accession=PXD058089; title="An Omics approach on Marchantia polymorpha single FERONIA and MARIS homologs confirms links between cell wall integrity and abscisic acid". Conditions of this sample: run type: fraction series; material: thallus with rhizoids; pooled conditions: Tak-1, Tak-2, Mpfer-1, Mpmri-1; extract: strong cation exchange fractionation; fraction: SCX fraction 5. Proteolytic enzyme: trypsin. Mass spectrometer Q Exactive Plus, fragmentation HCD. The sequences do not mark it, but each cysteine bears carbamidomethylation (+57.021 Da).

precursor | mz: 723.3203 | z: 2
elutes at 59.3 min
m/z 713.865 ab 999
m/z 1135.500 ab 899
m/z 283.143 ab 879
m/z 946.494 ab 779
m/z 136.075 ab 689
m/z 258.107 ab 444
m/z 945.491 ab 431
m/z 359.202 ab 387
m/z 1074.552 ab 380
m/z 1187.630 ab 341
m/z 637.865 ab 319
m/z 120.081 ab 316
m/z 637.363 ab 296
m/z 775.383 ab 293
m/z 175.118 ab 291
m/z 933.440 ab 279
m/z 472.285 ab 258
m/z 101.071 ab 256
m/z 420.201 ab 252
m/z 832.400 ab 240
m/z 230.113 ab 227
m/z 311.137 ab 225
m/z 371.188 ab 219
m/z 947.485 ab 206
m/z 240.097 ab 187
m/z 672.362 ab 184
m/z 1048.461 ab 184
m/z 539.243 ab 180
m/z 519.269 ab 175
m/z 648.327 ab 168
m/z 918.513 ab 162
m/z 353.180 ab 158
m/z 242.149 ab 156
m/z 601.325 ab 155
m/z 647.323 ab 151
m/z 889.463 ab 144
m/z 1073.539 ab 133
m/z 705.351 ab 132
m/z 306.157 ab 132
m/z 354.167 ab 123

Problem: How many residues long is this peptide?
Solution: Peptide length = 12 residues.

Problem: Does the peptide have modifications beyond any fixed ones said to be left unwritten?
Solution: No.

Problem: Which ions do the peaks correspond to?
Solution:
- 175.118: y1
- 359.202: y3
- 472.285: y4
- 601.325: y5
- 672.362: y6
- 832.400: y7
- 933.440: y8
- 1048.461: y9
- 1135.500: y10
- 311.137: b2
- 283.143: a2
- 120.081: imm F
- 136.075: imm Y

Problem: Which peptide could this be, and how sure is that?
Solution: YFSDTCAELPSR
Posterior probability: 99%